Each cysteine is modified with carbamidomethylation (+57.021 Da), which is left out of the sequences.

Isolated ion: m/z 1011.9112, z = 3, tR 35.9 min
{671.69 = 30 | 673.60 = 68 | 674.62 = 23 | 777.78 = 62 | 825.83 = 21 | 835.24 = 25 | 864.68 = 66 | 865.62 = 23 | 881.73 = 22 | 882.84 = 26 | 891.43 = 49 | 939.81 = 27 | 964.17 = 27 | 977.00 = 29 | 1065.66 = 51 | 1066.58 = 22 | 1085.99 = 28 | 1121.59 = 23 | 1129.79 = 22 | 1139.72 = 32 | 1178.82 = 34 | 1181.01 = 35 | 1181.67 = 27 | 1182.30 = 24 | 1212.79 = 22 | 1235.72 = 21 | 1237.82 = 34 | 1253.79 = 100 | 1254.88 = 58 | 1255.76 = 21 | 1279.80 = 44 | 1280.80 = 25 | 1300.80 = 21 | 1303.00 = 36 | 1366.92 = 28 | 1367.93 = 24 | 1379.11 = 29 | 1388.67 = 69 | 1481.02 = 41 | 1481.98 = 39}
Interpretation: VLPHLIPLSIENNLNLNQFSSFIAVIK
P(correct): 0.90
PTMs: none
Formula: C142H229N35O38
Monoisotopic mass: 3032.7063 Da
Precursor mass error: +1.8 ppm
Matched intensity: 56%
Backbone bonds with an ion: 9 of 26
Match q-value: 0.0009
Source protein: SCY1-like protein 2 (Scyl2, Q8CFE4)
Species: Mus musculus
Measured neutral mass: 3032.712 Da
Order not fixed by the main ion series: V1-L5, P7-E11, N12-L14, Q18-F19, S20-I23, A24-K27
Ion assignments:
{671.69 = 30 [?] | 673.60 = 68 [b6] | 674.62 = 23 [b6 M+1] | 777.78 = 62 [b14²⁺ or y7] | 825.83 = 21 [b15-H2O²⁺] | 835.24 = 25 [?] | 864.68 = 66 [y8] | 865.62 = 23 [y8 M+1] | 881.73 = 22 [?] | 882.84 = 26 [?] | 891.43 = 49 [b16²⁺] | 939.81 = 27 [?] | 964.17 = 27 [?] | 977.00 = 29 [?] | 1065.66 = 51 [?] | 1066.58 = 22 [?] | 1085.99 = 28 [b19²⁺] | 1121.59 = 23 [?] | 1129.79 = 22 [?] | 1139.72 = 32 [y10] | 1178.82 = 34 [?] | 1181.01 = 35 [?] | 1181.67 = 27 [?] | 1182.30 = 24 [?] | 1212.79 = 22 [b11] | 1235.72 = 21 [?] | 1237.82 = 34 [y22²⁺] | 1253.79 = 100 [y11] | 1254.88 = 58 [y11 M+1] | 1255.76 = 21 [?] | 1279.80 = 44 [?] | 1280.80 = 25 [?] | 1300.80 = 21 [?] | 1303.00 = 36 [b23²⁺] | 1366.92 = 28 [y12] | 1367.93 = 24 [y12 M+1] | 1379.11 = 29 [b25-H2O²⁺] | 1388.67 = 69 [?] | 1481.02 = 41 [y13] | 1481.98 = 39 [y13 M+1]}

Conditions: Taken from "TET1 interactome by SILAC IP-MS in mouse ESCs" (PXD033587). The sample material stems from Mus musculus. Recorded for this sample: material: embryonic stem cells; silac mix: empty vector IP (light) vs Tet1 FLAG IP (heavy). Enzyme: trypsin. Run on LTQ Orbitrap Velos, fragmented with CID. Expect fragment mass errors of up to 0.5 m/z.